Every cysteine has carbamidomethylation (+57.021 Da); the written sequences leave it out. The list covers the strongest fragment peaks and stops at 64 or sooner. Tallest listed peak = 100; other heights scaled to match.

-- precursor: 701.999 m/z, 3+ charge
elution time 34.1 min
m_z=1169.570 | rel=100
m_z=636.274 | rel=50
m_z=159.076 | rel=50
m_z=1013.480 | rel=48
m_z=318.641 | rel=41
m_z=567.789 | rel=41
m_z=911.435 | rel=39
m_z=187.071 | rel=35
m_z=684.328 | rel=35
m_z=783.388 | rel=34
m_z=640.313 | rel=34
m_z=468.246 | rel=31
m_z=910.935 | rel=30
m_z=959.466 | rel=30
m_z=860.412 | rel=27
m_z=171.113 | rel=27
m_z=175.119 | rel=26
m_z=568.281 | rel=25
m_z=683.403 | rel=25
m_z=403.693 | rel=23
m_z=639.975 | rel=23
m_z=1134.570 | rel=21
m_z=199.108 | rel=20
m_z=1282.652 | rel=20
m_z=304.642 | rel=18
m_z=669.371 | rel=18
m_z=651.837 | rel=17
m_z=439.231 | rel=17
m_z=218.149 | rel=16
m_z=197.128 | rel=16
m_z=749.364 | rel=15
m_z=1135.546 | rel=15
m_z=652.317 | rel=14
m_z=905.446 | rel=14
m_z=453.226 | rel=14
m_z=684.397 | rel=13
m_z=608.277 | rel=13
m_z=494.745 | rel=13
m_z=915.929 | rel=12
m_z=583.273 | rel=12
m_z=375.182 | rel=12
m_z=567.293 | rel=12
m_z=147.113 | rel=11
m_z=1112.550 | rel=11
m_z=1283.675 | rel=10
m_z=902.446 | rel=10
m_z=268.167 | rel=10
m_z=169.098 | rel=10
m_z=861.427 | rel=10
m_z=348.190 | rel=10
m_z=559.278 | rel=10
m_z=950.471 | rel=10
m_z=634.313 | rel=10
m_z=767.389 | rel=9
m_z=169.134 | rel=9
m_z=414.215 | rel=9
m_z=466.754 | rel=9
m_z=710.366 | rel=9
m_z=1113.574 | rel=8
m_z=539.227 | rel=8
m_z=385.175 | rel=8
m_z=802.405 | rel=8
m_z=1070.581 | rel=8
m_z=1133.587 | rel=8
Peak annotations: y1 at 147.113, a2 at 159.076, internal IG at 171.113, b2 at 187.071, internal PT at 199.108, y2 at 218.149, b4 at 385.175, y4 at 468.246, y5 at 583.273, internal PTADNH at 636.274, y18^3 at 639.975, y18^3 isotope at 640.313, y6 at 684.328, y13^2 at 710.366, y14^2 at 767.389, y7 at 783.388, y16^2 at 860.412, y17^2 at 910.935, y17^2 isotope at 911.435, y18^2 at 959.466, y9 at 1013.480, y10 at 1112.550, y11 at 1169.570, y12 at 1282.652
Matches:
1. GEPTADNHIGVTEVTDSYAK, 99%
Mods: none | Theoretical neutral mass: 2102.9756 Da | Explained intensity: 54% | Cleavages seen: 15 of 19 | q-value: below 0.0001 | Protein: AB hydrolase-1 domain-containing protein (FRAAL0482, Q0RTE4) | Location: 65-84 | Species: Frankia alni | Neutral mass: 2102.975 Da

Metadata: Source species: Frankia alni ACN14a. Proteolytic enzyme: trypsin. MS used: Q Exactive.